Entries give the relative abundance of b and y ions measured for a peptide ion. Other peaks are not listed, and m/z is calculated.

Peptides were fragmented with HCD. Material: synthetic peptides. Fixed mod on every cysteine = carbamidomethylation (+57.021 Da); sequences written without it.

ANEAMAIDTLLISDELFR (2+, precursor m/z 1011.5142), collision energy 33
```
175.119 , 69 y1
186.087 , 28 b2
315.130 , 43 b3
322.187 , 9 y2
386.167 , 23 b4
435.271 , 10 y3
517.208 , 12 b5
564.314 , 33 y4
588.245 , 14 b6
679.341 , 9 y5
701.329 , 5 b7
766.373 , 54 y6
879.457 , 37 y7
992.541 , 48 y8
1105.625 , 24 y9
1206.673 , 45 y10
1321.700 , 100 y11
1434.784 , 55 y12
1505.821 , 65 y13
1636.861 , 23 y14
1707.899 , 14 y15
```

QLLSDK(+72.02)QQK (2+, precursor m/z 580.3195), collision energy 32
```
147.113 , 40 y1
242.150 , 31 b2
275.171 , 16 y2
355.234 , 15 b3
359.690 , 1 y5++
379.208 , 1 b6++
403.206 , 34 y6++
442.266 , 1 b4
459.748 , 3 y7++
516.290 , 6 y8++
557.293 , 2 b5
603.346 , 36 y4
718.373 , 33 y5
757.409 , 3 b6
805.405 , 100 y6
885.468 , 2 b7
918.489 , 87 y7
1013.526 , 1 b8
1031.573 , 5 y8
```

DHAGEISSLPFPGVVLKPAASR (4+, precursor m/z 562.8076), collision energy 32
```
175.119 , 26 y1
251.143 , 7 y5++
253.093 , 16 b2
324.130 , 4 b3
333.188 , 3 y3
399.175 , 3 b8++
404.225 , 4 y4
446.935 , 12 y13+++
484.629 , 3 y14+++
499.311 , 8 y10++
501.278 , 42 y5
510.194 , 31 b5
547.838 , 100 y11++
583.317 , 1 b17+++
621.372 , 13 y12++
623.278 , 23 b6
629.373 , 17 y6
669.898 , 66 y13++
710.310 , 5 b7
726.440 , 5 y14++
742.457 , 15 y7
769.956 , 1 y15++
797.342 , 22 b8
841.525 , 27 y8
910.427 , 11 b9
997.615 , 6 y10
1094.668 , 17 y11
1241.736 , 1 y12
1407.690 , 1 b14
```

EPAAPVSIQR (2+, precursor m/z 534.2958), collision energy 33
```
175.119 , 7 y1
227.103 , 1 b2
298.140 , 1 b3
303.178 , 12 y2
350.211 , 20 y6++
369.177 , 1 b4
385.730 , 2 y7++
416.262 , 3 y3
469.775 , 2 y9++
503.294 , 23 y4
602.362 , 9 y5
699.415 , 100 y6
770.452 , 8 y7
841.489 , 14 y8
938.542 , 1 y9
```

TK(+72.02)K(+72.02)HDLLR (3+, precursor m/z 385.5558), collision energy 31
```
175.119 , 100 y1
258.661 , 1 y4++
288.203 , 12 y2
302.171 , 5 b2
320.177 , 4 b4++
327.190 , 25 y5++
377.690 , 9 b5++
401.287 , 16 y3
427.248 , 66 y6++
502.287 , 3 b3
516.314 , 28 y4
527.306 , 45 y7++
639.346 , 1 b4
653.373 , 25 y5
754.373 , 1 b5
853.489 , 2 y6
```

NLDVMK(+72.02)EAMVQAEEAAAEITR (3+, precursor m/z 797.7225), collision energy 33
```
175.119 , 57 y1
228.134 , 82 b2
276.167 , 21 y2
343.161 , 37 b3
389.251 , 32 y3
442.230 , 24 b4
518.293 , 39 y4
589.330 , 55 y5
660.367 , 77 y6
731.405 , 92 y7
860.447 , 100 y8
973.466 , 49 b8
975.469 , 15 y17++
989.490 , 66 y9
1060.527 , 95 y10
1104.506 , 24 b9
1188.585 , 32 y11
1287.654 , 20 y12
```

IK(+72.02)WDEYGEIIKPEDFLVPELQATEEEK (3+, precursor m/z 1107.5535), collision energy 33
```
147.113 , 19 y1
314.207 , 43 b2
500.287 , 9 b3
587.285 , 12 y10++
635.288 , 16 y5
706.325 , 20 y6
947.468 , 10 y8
1076.511 , 9 y9
1093.484 , 14 b8
1173.563 , 100 y10
1206.568 , 11 b9
1207.620 , 10 y21++
1272.632 , 15 y11
```

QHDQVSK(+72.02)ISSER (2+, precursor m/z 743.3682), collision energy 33
```
175.119 , 51 y1
266.125 , 33 b2
381.152 , 71 b3
509.210 , 92 b4
608.279 , 58 b5
656.312 , 5 b11++
878.458 , 99 y7
977.526 , 100 y8
1105.585 , 43 y9
```

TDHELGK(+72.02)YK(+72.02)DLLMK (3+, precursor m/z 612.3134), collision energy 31
```
147.113 , 100 y1
217.082 , 66 b2
278.153 , 30 y2
310.178 , 2 y5++
354.141 , 11 b3
391.237 , 16 y3
410.236 , 3 y6++
427.206 , 3 b7++
483.183 , 14 b4
491.768 , 9 y7++
504.321 , 12 y4
596.267 , 31 b5
608.796 , 5 b9++
619.348 , 27 y5
620.336 , 18 y9++
653.289 , 29 b6
666.309 , 7 b10++
722.851 , 3 b11++
741.400 , 6 y11++
819.464 , 48 y6
853.405 , 30 b7
867.443 , 2 y13++
982.528 , 15 y7
1016.468 , 12 b8
1182.644 , 1 y8
1239.665 , 1 y9
1331.611 , 6 b10
1557.780 , 1 b12
```

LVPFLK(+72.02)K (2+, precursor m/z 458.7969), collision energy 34
```
147.113 , 10 y1
213.160 , 50 b2
347.229 , 60 y2
352.721 , 100 y5++
460.313 , 67 y3
607.381 , 89 y4
704.434 , 77 y5
```

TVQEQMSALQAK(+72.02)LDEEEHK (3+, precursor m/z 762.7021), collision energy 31
```
147.113 , 92 y1
201.123 , 100 b2
207.111 , 36 y3++
284.172 , 70 y2
329.182 , 26 b3
413.214 , 45 y3
450.209 , 34 y7++
458.225 , 38 b4
542.257 , 28 y4
585.786 , 7 y9++
649.815 , 21 y10++
671.299 , 46 y5
694.348 , 12 b12++
706.357 , 28 y11++
717.324 , 61 b6
741.875 , 16 y12++
786.326 , 55 y6
850.912 , 12 y14++
875.393 , 3 b8
899.411 , 60 y7
914.941 , 13 y15++
979.462 , 8 y16++
1043.491 , 25 y17++
1099.527 , 68 y8
1170.564 , 100 y9
1298.622 , 39 y10
1411.706 , 25 y11
1569.776 , 19 y13
1700.816 , 3 y14
1828.875 , 5 y15
```

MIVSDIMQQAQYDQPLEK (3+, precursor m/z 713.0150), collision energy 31
```
147.113 , 100 y1
245.132 , 48 b2
276.155 , 14 y2
344.200 , 10 b3
365.193 , 4 y6++
486.292 , 100 y4
546.259 , 16 b5
614.351 , 20 y5
659.343 , 32 b6
674.331 , 23 y11++
729.378 , 44 y6
790.384 , 12 b7
892.441 , 36 y7
918.442 , 6 b8
1020.500 , 15 y8
1046.501 , 8 b9
1091.537 , 36 y9
1219.595 , 10 y10
1478.694 , 4 y12
```

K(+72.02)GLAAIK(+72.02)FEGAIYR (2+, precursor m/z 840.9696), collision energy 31
```
175.119 , 41 y1
258.145 , 57 b2
338.182 , 24 y2
371.229 , 95 b3
442.266 , 21 b4
451.266 , 16 y3
513.303 , 56 b5
522.303 , 4 y4
528.280 , 11 y8++
579.325 , 41 y5
580.322 , 9 b10++
584.822 , 1 y9++
626.387 , 2 b6
708.367 , 33 y6
1055.552 , 100 y8
1102.614 , 2 b9
1168.636 , 50 y9
1230.673 , 11 b11
1239.673 , 52 y10
1310.710 , 88 y11
1423.794 , 16 y12
```